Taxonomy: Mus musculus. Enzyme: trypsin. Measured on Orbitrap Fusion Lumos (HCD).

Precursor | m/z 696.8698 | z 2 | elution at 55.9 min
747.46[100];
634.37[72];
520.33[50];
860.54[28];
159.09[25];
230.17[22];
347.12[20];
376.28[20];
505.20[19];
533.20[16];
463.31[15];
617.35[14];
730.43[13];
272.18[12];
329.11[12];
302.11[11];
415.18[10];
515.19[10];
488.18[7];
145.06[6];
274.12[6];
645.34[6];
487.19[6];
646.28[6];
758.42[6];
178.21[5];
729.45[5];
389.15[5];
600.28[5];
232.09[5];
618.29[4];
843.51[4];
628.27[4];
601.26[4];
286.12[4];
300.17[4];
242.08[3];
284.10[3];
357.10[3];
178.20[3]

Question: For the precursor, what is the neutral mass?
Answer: The neutral mass is 1391.725 Da, from (m/z − 1.00728) × 2.

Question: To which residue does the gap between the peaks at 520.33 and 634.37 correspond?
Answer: Measured gap 114.04 versus residue mass 114.04: a match to asparagine (N).

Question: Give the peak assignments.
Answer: b2 at 145.06; W immonium at 159.09; whole tag at 230.17; b3 at 232.09; internal WI-CO at 272.18; internal DW-CO at 274.12; internal WI at 300.17; internal DW at 302.11; b4-H2O at 329.11; b4 at 347.12; y1 at 376.28; internal SDW at 389.15; y2 at 463.31; a5 at 505.20; b5-H2O at 515.19; y3 at 520.33; b5 at 533.20; y4-NH3 at 617.35; a6 at 618.29; b6-H2O at 628.27; y4 at 634.37; b6 at 646.28; y5-H2O at 729.45; y5-NH3 at 730.43; y5 at 747.46; y6-NH3 at 843.51; y6 at 860.54

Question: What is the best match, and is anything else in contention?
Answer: SGSDWILNGSK(+229.16), probability 99%

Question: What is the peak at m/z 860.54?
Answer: The ion y6 gives the peak at m/z 860.54; it corresponds to the last 6 residues (ILNGSK), charge 1+.

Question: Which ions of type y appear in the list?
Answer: y1, y2, y3, y4, y5 and y6.

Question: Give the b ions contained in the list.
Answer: b2, b3, b4, b5 and b6.

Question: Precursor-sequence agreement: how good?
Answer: m/z (calc) = 696.8697; error = +0.2 ppm.